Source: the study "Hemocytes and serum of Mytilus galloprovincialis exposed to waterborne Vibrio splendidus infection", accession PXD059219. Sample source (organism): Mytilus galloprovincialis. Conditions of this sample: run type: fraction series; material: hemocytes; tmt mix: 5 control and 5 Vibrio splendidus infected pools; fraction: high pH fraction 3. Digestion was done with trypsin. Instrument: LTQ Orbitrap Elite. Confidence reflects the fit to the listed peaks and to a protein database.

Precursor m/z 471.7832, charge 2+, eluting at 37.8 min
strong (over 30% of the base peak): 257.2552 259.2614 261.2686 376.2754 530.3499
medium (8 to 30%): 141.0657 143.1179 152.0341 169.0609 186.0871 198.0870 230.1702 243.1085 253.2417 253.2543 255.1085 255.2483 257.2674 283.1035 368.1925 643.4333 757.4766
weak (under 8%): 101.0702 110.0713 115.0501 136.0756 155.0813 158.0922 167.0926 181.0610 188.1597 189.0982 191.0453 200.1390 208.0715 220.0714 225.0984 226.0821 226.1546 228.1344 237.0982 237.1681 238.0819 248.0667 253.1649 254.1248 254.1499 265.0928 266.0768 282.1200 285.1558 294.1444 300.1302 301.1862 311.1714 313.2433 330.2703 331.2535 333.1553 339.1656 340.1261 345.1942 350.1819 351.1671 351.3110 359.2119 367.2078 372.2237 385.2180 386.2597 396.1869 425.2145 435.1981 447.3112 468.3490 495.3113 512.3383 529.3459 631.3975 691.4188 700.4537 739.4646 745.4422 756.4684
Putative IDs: {"GQGGIGPK[+229.1629]": "near certain, 98%"}
Calculated monoisotopic mass: 941.5497 Da | Precursor mass error: +2.3 ppm | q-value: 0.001 | Protein match: Transgelin (MGAL_10B074503, A0A8B6CWL2) | Position in protein: 140-147 | Species: Mytilus galloprovincialis | Neutral mass: 941.552 Da | Residues whose order the peaks leave open: G1-Q2, G6-P7
Ions assigned: 376.2754 (y1); 530.3499 (y3); 643.4333 (y4); 700.4537 (y5); 757.4766 (y6); 186.0871 (b2); 243.1085 (b3); 300.1302 (b4); 512.3383 (y3-H2O); 169.0609 (b2-NH3); 225.0984 (b3-H2O); 226.0821 (b3-NH3); 282.1200 (b4-H2O); 283.1035 (b4-NH3); 396.1869 (b5-NH3); 158.0922 (a2); 115.0501 (int(GG)); 155.0813 (int(GP)); 228.1344 (int(GGI)); 285.1558 (int(GGIG)); 101.0702 (imm. Q); 230.1702 (tag ion)